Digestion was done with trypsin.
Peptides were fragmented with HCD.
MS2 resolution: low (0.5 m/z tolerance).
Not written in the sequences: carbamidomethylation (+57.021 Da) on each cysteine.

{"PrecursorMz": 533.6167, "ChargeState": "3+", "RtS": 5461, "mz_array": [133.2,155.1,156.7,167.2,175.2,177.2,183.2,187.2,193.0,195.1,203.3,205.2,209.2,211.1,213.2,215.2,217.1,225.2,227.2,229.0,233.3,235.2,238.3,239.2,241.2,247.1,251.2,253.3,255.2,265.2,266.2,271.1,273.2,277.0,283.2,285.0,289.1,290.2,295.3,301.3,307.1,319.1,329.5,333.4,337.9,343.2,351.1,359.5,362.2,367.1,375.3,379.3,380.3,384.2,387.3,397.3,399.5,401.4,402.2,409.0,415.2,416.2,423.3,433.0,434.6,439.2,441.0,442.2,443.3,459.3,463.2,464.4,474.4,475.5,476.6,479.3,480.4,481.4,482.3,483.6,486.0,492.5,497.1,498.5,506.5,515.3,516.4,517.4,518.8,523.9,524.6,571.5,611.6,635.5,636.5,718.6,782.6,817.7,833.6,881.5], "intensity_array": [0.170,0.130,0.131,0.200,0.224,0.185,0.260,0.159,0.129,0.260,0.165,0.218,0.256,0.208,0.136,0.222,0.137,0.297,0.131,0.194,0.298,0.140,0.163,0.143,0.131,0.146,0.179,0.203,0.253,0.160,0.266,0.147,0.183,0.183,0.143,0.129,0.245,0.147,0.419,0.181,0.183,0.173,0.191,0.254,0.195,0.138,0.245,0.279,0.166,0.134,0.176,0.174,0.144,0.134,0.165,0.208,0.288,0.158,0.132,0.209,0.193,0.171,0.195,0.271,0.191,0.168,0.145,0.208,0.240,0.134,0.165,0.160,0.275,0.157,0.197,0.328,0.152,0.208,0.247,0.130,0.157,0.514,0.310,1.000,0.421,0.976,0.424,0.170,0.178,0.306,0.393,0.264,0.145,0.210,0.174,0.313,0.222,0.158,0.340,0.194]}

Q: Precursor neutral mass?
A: Applying (m/z − 1.00728) × 3 yields 1597.828 Da.

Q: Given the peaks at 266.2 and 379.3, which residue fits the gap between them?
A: With a residue mass of 113.1, leucine or isoleucine (L/I) matches the gap of 113.1.

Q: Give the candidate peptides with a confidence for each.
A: AGHILPLDFEM[+15.9949]LAR (prob. 0.99)

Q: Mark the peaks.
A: y1+ at 175.2, y3+ at 359.5, y4+ at 506.5, y5+ at 635.5, y6+ at 782.6, b3+ at 266.2, b4+ at 379.3, b5+ at 492.5, b6++ at 295.3, b8+ at 817.7, a3+ at 238.3

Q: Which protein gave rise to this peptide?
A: Uncharacterized protein (DR_A0369, Q9RYE9), residues 133 to 146.